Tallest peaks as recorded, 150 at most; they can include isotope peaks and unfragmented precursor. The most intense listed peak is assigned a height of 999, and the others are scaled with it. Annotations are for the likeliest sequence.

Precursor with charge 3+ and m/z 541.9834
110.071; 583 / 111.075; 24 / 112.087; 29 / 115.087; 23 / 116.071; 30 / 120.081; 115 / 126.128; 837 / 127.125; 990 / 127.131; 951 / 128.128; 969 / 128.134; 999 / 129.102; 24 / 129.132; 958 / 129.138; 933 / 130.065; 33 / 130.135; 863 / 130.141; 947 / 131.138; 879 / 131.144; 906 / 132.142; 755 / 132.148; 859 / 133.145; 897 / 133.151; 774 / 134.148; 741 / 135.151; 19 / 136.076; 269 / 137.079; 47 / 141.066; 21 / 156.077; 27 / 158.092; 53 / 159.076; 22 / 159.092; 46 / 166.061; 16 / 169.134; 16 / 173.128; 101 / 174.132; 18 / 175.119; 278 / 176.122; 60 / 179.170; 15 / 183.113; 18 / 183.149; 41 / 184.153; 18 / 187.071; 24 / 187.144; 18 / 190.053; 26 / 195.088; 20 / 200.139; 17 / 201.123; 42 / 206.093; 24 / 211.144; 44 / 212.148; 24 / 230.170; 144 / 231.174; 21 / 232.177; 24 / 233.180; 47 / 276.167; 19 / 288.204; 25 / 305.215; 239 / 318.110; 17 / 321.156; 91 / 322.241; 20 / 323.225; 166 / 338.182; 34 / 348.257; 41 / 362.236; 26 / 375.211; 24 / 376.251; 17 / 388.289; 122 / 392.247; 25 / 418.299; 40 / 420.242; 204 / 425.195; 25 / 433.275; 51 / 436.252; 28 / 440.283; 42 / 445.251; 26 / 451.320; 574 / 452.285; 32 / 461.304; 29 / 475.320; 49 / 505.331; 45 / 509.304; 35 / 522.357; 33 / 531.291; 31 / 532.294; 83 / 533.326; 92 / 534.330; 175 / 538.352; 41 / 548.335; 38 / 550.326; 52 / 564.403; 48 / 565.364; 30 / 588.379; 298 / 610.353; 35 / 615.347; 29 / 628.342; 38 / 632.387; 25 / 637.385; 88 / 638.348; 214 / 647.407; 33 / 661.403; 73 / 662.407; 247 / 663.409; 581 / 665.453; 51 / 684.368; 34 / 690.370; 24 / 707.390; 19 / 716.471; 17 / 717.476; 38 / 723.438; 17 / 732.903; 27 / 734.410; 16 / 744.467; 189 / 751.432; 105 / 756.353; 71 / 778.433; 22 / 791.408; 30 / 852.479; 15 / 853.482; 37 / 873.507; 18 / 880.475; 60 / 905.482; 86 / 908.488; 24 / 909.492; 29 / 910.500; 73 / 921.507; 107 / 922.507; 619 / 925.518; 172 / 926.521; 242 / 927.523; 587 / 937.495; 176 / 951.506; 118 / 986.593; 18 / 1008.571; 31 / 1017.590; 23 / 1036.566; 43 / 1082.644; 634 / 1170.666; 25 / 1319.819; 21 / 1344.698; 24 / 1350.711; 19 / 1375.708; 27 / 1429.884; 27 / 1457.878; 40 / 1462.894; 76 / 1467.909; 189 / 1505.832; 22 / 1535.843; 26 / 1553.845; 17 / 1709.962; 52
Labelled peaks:
451.320  y1
588.379  y2
744.467  y4
873.507  y5
986.593  y6
452.285  b1
509.304  b2
638.348  b3
751.432  b4
880.475  b5
937.495  b6
1036.566  b7
610.353  a3
723.438  a4
852.479  a5
1008.571  a7
110.071  imm(H)
120.081  imm(F)
305.215  intact tag
126.128  reporter ion
127.125  reporter ion
127.131  reporter ion
128.128  reporter ion
128.134  reporter ion
129.132  reporter ion
129.138  reporter ion
130.135  reporter ion
130.141  reporter ion
131.138  reporter ion
131.144  reporter ion
132.142  reporter ion
132.148  reporter ion
133.145  reporter ion
133.151  reporter ion
134.148  reporter ion
135.151  reporter ion
111.075  imm(H) M+1
Call: (tmtpro)-FGELEGVHK(tmtpro) - 99%
Mods: a TMTpro tag on the N-terminus and a TMTpro tag on K9; Molecular formula: C62[13C]14H120N14[15N]4O20; Calculated mass: 1622.9277 Da; Precursor mass error: +0.4 ppm; Share of listed intensity explained: 67%; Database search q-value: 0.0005; Protein match: Cytidine and dCMP deaminase domain-containing protein 1 (Cdadc1, A0ABK0LUG3); Location: 461-469; Taxon: Rattus norvegicus; Neutral mass: 1622.928 Da

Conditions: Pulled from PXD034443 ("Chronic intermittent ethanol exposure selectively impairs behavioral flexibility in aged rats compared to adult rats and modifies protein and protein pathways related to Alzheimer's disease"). The sample under study is from Rattus norvegicus. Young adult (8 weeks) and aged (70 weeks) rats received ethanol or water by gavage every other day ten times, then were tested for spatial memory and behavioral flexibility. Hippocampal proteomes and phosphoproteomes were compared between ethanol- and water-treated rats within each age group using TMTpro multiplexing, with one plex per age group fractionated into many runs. The sample: material: hippocampus; time: young adult (8 weeks old at start); tmt mix: ethanol gavage and water gavage rats; fraction: 4. Protein cleavage by trypsin. Measurements were performed with Q Exactive HF as the instrument.